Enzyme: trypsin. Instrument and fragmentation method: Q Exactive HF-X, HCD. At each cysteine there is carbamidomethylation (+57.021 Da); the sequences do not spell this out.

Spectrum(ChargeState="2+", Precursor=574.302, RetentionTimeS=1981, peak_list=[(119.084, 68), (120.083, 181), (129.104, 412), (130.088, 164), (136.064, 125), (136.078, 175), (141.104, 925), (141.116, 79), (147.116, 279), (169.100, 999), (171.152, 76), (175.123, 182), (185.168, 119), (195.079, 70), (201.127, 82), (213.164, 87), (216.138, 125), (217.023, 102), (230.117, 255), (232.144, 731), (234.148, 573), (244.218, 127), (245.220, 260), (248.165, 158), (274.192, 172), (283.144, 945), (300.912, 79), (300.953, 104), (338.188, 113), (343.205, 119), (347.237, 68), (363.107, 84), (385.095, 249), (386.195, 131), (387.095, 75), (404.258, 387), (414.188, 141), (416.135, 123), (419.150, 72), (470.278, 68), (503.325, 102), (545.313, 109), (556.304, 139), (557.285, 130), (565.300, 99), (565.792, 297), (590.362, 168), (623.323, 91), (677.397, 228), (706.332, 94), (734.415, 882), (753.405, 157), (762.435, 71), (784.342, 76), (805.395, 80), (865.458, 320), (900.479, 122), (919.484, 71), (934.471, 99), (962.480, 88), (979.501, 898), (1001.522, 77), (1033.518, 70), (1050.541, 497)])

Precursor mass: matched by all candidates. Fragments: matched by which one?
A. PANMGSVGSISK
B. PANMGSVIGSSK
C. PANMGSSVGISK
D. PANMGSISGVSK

C, PANMGSSVGISK. Count of matched b and y ions: 10 for A, 10 for B, 12 for C and 10 for D.

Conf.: confident
Marked peaks: 129.10: y1-H2O, 130.09: y1-NH3, 141.10: a2, 147.12: y1, 169.10: b2, 201.13: internal-IS, 216.14: y2-H2O, 234.15: y2, 283.14: b3, 347.24: y3, 386.20: a4, 404.26: y4, 414.19: b4, 503.33: y5, 565.30: p-H2O²⁺, 565.79: p-NH3²⁺, 590.36: y6, 677.40: y7, 734.42: y8, 784.34: b9-NH3, 865.46: y9, 962.48: y10-NH3, 979.50: y10, 1033.52: y11-NH3, 1050.54: y11